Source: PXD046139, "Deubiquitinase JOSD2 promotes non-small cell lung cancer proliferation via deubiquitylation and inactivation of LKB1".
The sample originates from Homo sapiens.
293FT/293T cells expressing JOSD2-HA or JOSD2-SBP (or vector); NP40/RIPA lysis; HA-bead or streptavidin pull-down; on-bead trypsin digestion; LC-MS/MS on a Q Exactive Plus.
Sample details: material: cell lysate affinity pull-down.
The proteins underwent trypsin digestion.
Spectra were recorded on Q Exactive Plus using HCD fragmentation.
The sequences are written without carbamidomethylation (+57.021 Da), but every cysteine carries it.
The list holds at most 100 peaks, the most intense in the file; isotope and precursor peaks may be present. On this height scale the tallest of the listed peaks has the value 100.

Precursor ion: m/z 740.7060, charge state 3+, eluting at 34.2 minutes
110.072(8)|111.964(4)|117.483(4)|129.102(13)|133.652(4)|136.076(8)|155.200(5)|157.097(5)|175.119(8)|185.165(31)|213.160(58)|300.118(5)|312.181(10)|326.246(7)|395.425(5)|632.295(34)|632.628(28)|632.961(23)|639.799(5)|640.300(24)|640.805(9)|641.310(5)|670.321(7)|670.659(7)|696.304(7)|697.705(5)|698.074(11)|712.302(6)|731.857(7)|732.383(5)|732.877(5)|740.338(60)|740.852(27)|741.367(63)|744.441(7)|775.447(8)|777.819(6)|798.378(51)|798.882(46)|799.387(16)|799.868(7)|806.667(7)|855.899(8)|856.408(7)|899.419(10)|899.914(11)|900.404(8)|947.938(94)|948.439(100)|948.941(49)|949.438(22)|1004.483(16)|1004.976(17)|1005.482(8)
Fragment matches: immonium H = 110.07 | y1 = 175.12 | a2 = 185.17 | b2 = 213.16 | int. PSD = 300.12 | y2 = 312.18 | b3 = 326.25 | y16^3+ = 632.30 | y16^3+ isotope = 632.63 | y16^3+ 2nd isotope = 632.96 | y13^2+ = 798.38 | y13^2+ isotope = 798.88 | y13^2+ 2nd isotope = 799.39 | y14^2+ = 855.90 | y14^2+ isotope = 856.41 | y15^2+ = 899.42 | y15^2+ isotope = 899.91 | y16^2+ = 947.94 | y16^2+ isotope = 948.44 | y16^2+ 2nd isotope = 948.94 | y16^2+ 3rd isotope = 949.44 | y17^2+ = 1004.48 | y17^2+ isotope = 1004.98 | y17^2+ 2nd isotope = 1005.48
Call: VLLPSDPVQEGRDEFPEHR
Confidence in the match: very likely
PTMs: none
Elemental formula: C97H150N28O32
Theoretical neutral mass: 2219.0971 Da
Error: -0.4 ppm
Bond coverage: 7 of 18
From protein: Histone-lysine N-methyltransferase, H3 lysine-36 specific (NSD1, Q96L73)
Location: 1189-1207
Species: Homo sapiens
Precursor neutral mass: 2219.096 Da
Order not fixed by the main ion series: V1-L2, P7-E17